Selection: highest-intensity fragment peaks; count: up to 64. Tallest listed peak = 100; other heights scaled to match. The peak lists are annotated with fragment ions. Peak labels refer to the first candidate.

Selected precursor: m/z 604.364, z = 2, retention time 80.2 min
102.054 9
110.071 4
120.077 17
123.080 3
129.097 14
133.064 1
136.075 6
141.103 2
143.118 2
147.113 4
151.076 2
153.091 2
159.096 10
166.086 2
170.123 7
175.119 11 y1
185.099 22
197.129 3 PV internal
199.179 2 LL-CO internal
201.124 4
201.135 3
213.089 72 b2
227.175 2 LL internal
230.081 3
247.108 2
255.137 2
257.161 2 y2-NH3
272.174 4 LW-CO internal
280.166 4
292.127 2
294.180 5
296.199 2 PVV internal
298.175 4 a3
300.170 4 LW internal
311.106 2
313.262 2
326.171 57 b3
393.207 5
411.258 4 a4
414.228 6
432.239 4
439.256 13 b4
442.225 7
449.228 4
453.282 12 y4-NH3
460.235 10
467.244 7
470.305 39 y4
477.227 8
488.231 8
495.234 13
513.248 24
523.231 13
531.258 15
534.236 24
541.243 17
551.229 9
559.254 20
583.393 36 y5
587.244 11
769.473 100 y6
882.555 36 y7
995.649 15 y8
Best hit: [Delta:H(2)C(2)]-ADLLWIPVVR (0.90)
Modifications: an acetaldehyde adduct on the N-terminus; Bonds covered: 6 of 9; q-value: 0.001; Order not fixed by the main ion series: A1-D2, P7-V9

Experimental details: Peptides were generated by digestion with trypsin.